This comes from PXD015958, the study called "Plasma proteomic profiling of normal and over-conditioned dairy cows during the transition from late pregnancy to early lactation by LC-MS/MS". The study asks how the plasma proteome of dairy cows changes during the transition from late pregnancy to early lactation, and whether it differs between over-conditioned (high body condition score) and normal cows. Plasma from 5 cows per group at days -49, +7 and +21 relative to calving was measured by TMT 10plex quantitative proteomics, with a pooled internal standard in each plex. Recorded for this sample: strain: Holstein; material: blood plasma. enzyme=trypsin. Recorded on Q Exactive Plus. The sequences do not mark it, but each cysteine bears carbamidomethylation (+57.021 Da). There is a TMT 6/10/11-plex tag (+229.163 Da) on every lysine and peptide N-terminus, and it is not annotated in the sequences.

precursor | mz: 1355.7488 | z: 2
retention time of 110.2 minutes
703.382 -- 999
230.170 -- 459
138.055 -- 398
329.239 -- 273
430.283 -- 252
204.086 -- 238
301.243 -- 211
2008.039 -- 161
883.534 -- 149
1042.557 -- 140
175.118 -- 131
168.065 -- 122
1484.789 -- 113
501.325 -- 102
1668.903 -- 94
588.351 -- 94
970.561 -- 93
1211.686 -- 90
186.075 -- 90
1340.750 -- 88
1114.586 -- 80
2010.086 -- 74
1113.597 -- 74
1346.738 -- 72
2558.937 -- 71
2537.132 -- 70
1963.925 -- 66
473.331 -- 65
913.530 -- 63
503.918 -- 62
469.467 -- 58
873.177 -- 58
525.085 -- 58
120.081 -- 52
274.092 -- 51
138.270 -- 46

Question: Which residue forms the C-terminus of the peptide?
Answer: Arginine, R.

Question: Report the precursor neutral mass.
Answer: In daltons, 2709.483, from (m/z − 1.00728) × 2.

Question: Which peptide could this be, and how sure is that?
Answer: VTASDPLEALGSEGALSPGGLASLLR
Estimated probability: 99%
Lower-ranked matches: none close

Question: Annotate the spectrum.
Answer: 175.118: y1 | 230.170: intact tag | 301.243: a1 | 329.239: b1 | 430.283: b2 | 473.331: a3 | 501.325: b3 | 588.351: b4 | 703.382: b5 | 883.534: y9 | 913.530: b7 | 970.561: y10 | 1042.557: b8 | 1113.597: b9 | 1340.750: y14 | 1346.738: parent-H2O++ | 1484.789: y16 | 1668.903: y18

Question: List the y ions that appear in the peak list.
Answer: y1, y9, y10, y14, y16 and y18.